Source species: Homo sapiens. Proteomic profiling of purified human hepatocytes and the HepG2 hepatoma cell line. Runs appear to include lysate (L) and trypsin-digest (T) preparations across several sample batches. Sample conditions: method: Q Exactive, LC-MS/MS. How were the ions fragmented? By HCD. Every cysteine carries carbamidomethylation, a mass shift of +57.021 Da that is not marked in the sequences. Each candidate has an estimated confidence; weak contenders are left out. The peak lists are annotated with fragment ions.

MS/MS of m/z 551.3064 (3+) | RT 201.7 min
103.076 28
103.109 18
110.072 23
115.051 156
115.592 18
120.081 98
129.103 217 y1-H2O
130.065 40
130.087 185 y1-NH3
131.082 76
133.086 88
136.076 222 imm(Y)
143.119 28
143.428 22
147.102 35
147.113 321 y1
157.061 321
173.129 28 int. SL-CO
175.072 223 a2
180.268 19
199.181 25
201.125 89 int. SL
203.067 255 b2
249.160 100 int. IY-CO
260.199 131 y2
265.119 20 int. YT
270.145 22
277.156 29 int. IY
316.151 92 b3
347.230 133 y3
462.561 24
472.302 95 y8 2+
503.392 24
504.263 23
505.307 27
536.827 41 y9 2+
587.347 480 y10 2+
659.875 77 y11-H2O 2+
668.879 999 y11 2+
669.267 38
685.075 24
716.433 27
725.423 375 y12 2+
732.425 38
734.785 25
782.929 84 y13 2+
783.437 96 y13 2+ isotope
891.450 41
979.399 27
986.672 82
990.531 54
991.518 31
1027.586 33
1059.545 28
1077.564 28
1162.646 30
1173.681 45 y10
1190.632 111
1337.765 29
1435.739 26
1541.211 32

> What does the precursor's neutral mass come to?
1650.897 Da; that is (m/z − 1.00728) times 3.

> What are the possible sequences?
SDIYTEVRELVSLK
Conf.: secure, 99%